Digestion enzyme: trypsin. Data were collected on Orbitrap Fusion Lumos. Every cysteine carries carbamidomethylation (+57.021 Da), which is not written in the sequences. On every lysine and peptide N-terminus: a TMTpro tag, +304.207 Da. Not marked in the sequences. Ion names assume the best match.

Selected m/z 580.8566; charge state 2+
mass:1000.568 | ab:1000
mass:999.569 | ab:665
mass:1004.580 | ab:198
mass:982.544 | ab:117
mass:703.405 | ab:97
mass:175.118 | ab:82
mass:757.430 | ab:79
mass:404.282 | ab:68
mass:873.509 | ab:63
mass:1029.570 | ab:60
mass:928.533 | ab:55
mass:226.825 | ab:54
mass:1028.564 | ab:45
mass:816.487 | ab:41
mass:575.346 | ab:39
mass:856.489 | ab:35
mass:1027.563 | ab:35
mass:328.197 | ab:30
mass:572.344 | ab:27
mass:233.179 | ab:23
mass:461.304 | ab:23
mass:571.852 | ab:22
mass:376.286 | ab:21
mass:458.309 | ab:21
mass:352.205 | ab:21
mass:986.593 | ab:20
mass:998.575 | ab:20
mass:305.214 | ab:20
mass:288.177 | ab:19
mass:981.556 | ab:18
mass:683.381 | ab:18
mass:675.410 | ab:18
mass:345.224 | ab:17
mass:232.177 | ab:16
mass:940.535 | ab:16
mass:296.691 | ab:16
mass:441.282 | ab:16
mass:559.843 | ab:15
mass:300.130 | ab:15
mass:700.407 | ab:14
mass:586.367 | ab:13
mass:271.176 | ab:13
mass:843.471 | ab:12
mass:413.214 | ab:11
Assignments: 175.12 = y1 +R, 345.22 = y3 +GL, 458.31 = y4 +L, 586.37 = y5 +Q, 700.41 = y6 +N, 757.43 = y7 +G, 404.28 = b1 +V, 461.30 = b2 +G, 575.35 = b3 +N, 703.41 = b4 +Q, 816.49 = b5 +L, 873.51 = b6 +G, 986.59 = b7 +L, 271.18 = y2-NH3, 328.20 = y3-NH3, 441.28 = y4-NH3, 683.38 = y6-NH3, 856.49 = b6-NH3, 376.29 = a1, 675.41 = a4, 571.85 = precursor-H2O++, 572.34 = precursor-NH3++, 300.13 = int GNQ, 413.21 = int GNQL, 305.21 = cleaved tag
Peptide: VGNQLGLR
Chance of being right: 99%
Also possible: none
Modified residues: only the fixed ones
Formula: C44[13C]7H90N14[15N]2O14
Theoretical neutral mass: 1159.6998 Da
Mass error: -1.0 ppm
Cleavages seen: 7 of 7
Order not shown by the fragments: none